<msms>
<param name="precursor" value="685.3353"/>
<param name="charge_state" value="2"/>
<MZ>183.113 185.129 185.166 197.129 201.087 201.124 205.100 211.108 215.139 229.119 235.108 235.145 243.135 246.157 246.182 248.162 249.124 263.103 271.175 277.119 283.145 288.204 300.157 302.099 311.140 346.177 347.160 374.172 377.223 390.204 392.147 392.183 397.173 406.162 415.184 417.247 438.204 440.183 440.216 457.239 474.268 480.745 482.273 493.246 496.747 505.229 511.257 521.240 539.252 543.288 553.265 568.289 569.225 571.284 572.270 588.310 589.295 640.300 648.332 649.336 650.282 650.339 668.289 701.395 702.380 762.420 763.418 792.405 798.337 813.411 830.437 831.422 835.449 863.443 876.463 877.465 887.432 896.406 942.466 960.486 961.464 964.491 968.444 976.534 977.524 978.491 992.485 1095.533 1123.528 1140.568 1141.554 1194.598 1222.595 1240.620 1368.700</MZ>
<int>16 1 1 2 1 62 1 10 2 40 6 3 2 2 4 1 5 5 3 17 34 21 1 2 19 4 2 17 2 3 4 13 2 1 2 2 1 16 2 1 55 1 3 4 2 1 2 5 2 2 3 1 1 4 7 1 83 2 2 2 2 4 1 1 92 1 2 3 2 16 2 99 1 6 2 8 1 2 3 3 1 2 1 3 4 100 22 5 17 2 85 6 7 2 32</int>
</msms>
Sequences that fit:
* EVYFELN(deam)GELR: 0.99
Mods: deamidation on N7 | Elemental formula: C62H92N14O21 | Calculated mass: 1368.6561 Da | Precursor mass error: -0.1 ppm | Backbone bonds with an ion: 9 of 10 | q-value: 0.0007 | From protein: Pyruvate carboxylase 2 (PYC2, P32327) | Residues: 1067-1077 | Species: Saccharomyces cerevisiae | Precursor neutral mass: 1368.656 Da | Residues whose order the peaks leave open: L10-R11
Assignments:
* 288.204 = y2
* 417.247 = y3
* 474.268 = y4
* 589.295 = y5
* 702.380 = y6
* 831.422 = y7
* 978.491 = y8
* 1141.554 = y9
* 571.284 = y9²⁺
* 1240.620 = y10
* 229.119 = b2
* 392.183 = b3
* 539.252 = b4
* 668.289 = b5
* 896.406 = b7
* 271.175 = y2-NH3
* 457.239 = y4-NH3
* 572.270 = y5-NH3
* 813.411 = y7-H2O
* 960.486 = y8-H2O
* 961.464 = y8-NH3
* 480.745 = y8-H2O²⁺
* 211.108 = b2-H2O
* 374.172 = b3-H2O
* 521.240 = b4-H2O
* 650.282 = b5-H2O
* 201.124 = a2
* 511.257 = a4
* 640.300 = a5
* 215.139 = internal-EL-CO
* 243.135 = internal-EL
* 249.124 = internal-FE-CO
* 277.119 = internal-FE
* 283.145 = internal-YF-CO
* 300.157 = internal-GEL
* 302.099 = internal-N(deam)GE
* 311.140 = internal-YF
* 390.204 = internal-FEL
* 415.184 = internal-ELN(deam)G
* 440.183 = internal-YFE
* 505.229 = internal-FELN(deam)
* 553.265 = internal-YFEL

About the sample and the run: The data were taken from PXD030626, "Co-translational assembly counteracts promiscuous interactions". Biological source: Saccharomyces cerevisiae. Sample conditions: material: affinity pull-down eluate. Enzymatic digestion was performed using trypsin. Spectrometer: Orbitrap Fusion Lumos. Peaks come from MaxQuant's processed lists, in which most multiply charged fragments are given as 1+.